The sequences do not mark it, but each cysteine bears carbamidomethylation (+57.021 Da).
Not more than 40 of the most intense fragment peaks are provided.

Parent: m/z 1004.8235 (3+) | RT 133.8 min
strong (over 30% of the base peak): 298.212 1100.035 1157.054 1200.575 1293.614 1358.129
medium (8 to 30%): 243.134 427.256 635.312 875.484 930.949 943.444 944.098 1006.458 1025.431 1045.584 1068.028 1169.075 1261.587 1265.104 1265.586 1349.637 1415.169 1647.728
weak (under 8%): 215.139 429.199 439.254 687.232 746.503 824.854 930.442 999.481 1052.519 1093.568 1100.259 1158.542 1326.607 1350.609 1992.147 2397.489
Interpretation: ALLEGESNPEIVIWAEHVENM(+15.99)PSEFR (probable, 90%)
PTMs: oxidation on M21 | Formula: C133H202N34O44S | Explained intensity: 74% | Bonds covered: 12 of 25 | Protein match: Synemin (SYNM, O15061) | Location: 313-338 | Organism: Homo sapiens | Precursor neutral mass: 3011.449 Da | Residues whose order the peaks leave open: A1-L2, P9-I11, V12-I13, W14-E16, H17-V18, E19-M21, P22-R26
Fragment matches:
ion	m/z
y5	635.312
y8	1025.431
y10	1261.587
y13	1647.728
y15^2	930.442
y18^2	1100.035
y19^2	1157.054
y20^2	1200.575
y21^2	1265.104
y22^2	1293.614
y23^2	1358.129
y24^3	943.444
b3	298.212
b4	427.256
y11-64	1326.607
y18-64^2	1068.028
int(LE-28)	215.139
int(LE)	243.134
int(LEGE)	429.199
int(PEIV)	439.254
y15^2 iso1	930.949

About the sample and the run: Taxon: Homo sapiens. Sample details: material: glioblastoma cell line cells. Dissociation method: HCD.